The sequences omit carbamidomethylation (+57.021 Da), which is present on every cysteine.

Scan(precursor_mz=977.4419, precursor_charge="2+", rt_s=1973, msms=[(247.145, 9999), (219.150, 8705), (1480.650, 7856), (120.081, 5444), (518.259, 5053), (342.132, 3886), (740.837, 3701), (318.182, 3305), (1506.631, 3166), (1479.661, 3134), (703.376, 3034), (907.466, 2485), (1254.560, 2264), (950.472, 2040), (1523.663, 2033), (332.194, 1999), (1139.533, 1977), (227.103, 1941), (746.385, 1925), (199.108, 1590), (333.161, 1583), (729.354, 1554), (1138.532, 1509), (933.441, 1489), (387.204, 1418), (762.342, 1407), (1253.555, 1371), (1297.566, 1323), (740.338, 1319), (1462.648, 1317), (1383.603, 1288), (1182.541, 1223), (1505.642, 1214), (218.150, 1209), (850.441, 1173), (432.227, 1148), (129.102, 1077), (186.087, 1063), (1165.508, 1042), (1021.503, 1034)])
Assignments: no assignments
Peptide candidates: no confident match
Precursor neutral mass: 1952.869 Da

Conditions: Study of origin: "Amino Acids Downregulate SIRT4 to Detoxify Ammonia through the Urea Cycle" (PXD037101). Sample origin: Mus musculus. Sample conditions: material: liver; extract: carbamyl-lysine peptide immunoenrichment. Proteins were digested with trypsin. MS2 spectra: HCD, acquired on Orbitrap Fusion Lumos.